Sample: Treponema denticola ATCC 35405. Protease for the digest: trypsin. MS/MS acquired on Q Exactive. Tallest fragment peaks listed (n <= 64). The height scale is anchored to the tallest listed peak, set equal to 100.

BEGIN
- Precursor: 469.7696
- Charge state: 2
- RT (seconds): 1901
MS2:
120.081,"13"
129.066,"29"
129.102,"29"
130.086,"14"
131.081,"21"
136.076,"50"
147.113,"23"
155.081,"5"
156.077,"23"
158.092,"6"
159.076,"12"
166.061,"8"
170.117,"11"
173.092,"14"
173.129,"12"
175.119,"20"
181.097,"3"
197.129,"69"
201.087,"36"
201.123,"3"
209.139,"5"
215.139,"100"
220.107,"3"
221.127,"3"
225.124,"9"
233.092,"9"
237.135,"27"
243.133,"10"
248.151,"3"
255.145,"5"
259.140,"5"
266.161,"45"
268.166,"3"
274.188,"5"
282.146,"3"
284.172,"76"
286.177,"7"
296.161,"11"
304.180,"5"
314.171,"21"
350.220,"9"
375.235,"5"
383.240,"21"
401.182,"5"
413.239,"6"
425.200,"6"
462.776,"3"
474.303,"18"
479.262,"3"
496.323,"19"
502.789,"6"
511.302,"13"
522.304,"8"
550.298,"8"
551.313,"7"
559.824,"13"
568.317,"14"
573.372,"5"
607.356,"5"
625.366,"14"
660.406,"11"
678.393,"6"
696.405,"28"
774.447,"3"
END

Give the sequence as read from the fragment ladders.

The precursor, m/z 469.7696 with charge state 2+, has neutral mass 937.525 Da.

y ladder, read from the C-terminal end, beginning with water plus a proton (19.018):
y1 147.113: +128.095 = K
y2 284.172: +137.059 = H
y3 383.240: +99.068 = V
y4 496.323: +113.083 = L/I
y5 625.366: +129.043 = E
y6 696.405: +71.039 = A
MH+ exceeds the last y ion by 242.13, corresponding to perhaps E + L/I, or K + N (order unknown)

Starting from a proton (1.007), the b series reads from the N-terminus:
b2 243.133: +242.126 = perhaps E + L/I, or K + N (order unknown)
b3 314.171: +71.038 = A

So far the sequence reads {242.126}AELVHK, with masses in place of the unread parts. Read L as L or I.

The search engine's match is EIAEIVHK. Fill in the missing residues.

Gap 242.126 -> EI (242.127)
Its calculated mass is 937.523 Da, and the precursor gives 937.525.

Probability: 0.99
Labelled peaks: {"215.139": "a2", "284.172": "y2", "266.161": "y2-18", "129.102": "y1-18", "696.405": "y6", "147.113": "y1", "314.171": "b3", "383.240": "y3", "496.323": "y4", "625.366": "y5", "130.086": "y1-17", "296.161": "b3-18", "243.133": "b2", "350.220": "internal IVH", "225.124": "b2-18", "286.177": "a3", "413.239": "internal AEIV", "678.393": "y6-18", "425.200": "b4-18", "304.180": "y5-18^2+", "607.356": "y5-18", "479.262": "internal EIVH"}
Likely interfering peptide: YNSVVVTR, 2+, precursor 469.26. Ions: y1 175.119, y3 375.235, y4 474.303, y5 573.372, y6 660.406, y7 774.447